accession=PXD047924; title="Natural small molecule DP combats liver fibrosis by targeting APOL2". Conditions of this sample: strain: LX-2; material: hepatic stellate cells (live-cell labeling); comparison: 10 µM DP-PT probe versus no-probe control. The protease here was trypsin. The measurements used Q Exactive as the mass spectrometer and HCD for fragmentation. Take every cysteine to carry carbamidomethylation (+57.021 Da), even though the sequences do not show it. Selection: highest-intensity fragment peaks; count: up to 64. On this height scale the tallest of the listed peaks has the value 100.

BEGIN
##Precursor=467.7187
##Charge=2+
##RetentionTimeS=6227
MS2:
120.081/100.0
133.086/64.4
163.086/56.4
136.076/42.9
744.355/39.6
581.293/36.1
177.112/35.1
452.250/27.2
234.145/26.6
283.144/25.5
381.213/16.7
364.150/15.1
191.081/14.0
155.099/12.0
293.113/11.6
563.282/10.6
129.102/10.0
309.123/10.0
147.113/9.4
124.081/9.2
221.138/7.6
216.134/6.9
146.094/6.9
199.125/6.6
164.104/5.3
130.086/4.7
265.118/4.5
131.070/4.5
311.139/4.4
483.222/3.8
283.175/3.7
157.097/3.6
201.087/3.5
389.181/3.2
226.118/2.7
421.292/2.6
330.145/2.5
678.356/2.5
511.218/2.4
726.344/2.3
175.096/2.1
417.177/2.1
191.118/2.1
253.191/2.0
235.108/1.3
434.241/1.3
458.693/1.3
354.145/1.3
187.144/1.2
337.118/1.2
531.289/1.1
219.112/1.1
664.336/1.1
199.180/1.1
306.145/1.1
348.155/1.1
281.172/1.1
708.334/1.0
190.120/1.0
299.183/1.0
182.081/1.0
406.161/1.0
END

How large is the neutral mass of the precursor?
933.423 Da, found by subtracting 1.00728 from the m/z and multiplying the difference by 2.

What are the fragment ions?
ion	m/z
y1	147.113
y2	234.145
y3	381.213
y4	452.250
y5	581.293
y6	744.355
b1	191.081
b2	354.145
y1-H2O	129.102
y1-NH3	130.086
y2-H2O	216.134
y4-H2O	434.241
y5-H2O	563.282
y6-H2O	726.344
a1	163.086
int. AF-CO	191.118
int. EA	201.087
int. AF	219.112
int. FS	235.108
int. YE-CO	265.118
int. YE	293.113
int. AFS	306.145
int. EAF-H2O	330.145
int. EAF	348.155
int. YEA	364.150
int. YEAF	511.218
Imm-F	120.081
Imm-Y	136.076

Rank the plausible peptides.
1. [Carbamyl]-FYEAFSK | 85%
2. another sequence or form | 15%

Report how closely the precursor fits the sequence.
The theoretical m/z is 467.7189, which gives an error of -0.4 ppm.

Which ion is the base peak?
Identity of m/z 120.081: Imm-F - the immonium ion of phenylalanine.

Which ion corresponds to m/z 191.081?
For m/z 191.081, the assignment is b1: the first residue (F), charge 1+.

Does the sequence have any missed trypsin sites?
No, none.